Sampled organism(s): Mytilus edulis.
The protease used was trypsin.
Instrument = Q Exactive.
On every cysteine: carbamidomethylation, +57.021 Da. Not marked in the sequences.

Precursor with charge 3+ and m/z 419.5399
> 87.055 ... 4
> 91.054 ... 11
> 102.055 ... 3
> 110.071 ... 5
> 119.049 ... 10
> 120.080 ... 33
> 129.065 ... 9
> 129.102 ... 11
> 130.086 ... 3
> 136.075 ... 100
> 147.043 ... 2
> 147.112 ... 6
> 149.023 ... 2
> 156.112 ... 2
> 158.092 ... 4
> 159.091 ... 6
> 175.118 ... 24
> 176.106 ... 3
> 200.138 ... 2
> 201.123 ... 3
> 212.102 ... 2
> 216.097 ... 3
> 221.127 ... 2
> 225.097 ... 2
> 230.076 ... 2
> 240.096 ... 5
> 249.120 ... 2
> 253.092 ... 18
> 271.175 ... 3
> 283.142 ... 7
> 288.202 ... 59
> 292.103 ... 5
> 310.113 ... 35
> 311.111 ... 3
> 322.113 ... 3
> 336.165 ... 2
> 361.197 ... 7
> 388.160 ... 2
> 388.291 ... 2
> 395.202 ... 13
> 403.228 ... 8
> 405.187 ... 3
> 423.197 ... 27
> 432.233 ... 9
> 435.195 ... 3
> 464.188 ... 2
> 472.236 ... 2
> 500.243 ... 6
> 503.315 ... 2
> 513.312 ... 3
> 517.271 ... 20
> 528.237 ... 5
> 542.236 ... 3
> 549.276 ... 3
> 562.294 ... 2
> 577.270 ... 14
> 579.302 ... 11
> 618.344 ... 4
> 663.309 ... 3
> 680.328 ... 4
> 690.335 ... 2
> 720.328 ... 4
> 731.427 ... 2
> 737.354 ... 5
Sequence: DHGLPGYNDIR
Probability correct: 99%
Modified residues: none | Formula: C54H81N17O18 | Monoisotopic mass: 1255.5945 Da | Precursor error: +2.6 ppm | Explained intensity: 66% | Bond coverage: 9 of 10 | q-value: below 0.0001 | From protein: NAD(P)H oxidase (H2O2-forming) (MEDL_7909, A0A8S3QDP3) | Protein positions: 458-468 | Taxon: Mytilus edulis | Neutral mass: 1255.598 Da | Order not fixed by the main ion series: D1-H2
What each peak is: y(1) at 175.118, y(2) at 288.202, y(3) at 403.228, y(4) at 517.271, y(5) at 680.328, y(6) at 737.354, b(2) at 253.092, b(3) at 310.113, b(4) at 423.197, b(4)++ at 212.102, b(6) at 577.270, y(1)-NH3 at 158.092, y(2)-NH3 at 271.175, y(4)-NH3 at 500.243, y(5)-NH3 at 663.309, y(6)-NH3 at 720.328, b(3)-H2O at 292.103, b(4)-H2O at 405.187, a(2) at 225.097, a(4) at 395.202, a(6) at 549.276, int. ND at 230.076, imm. N at 87.055, imm. H at 110.071, imm. Y at 136.075